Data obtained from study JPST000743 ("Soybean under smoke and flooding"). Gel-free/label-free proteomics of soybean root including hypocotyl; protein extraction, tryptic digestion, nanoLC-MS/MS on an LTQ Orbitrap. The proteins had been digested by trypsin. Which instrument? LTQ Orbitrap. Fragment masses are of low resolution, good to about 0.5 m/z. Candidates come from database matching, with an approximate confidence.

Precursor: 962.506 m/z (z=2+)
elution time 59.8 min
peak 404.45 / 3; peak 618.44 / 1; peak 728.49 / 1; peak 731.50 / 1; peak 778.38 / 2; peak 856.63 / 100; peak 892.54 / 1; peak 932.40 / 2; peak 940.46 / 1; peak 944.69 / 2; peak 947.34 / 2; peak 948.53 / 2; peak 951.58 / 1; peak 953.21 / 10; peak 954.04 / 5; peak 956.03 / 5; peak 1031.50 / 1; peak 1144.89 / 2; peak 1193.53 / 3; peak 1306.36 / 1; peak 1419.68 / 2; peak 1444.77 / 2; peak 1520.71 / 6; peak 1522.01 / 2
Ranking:
1) LVPGLSWNYYLLTC[Carbamidomethyl]PK (high)
Mods: carbamidomethylation on C14
Chemical formula: C92H138N20O23S
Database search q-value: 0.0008
Precursor neutral mass: 1922.997 Da
Peaks accounted for:
404.45 → y3
731.50 → y6
856.63 → y14++
953.21 → p-H2O++
1193.53 → b10
1419.68 → b12
1444.77 → y11
1520.71 → b13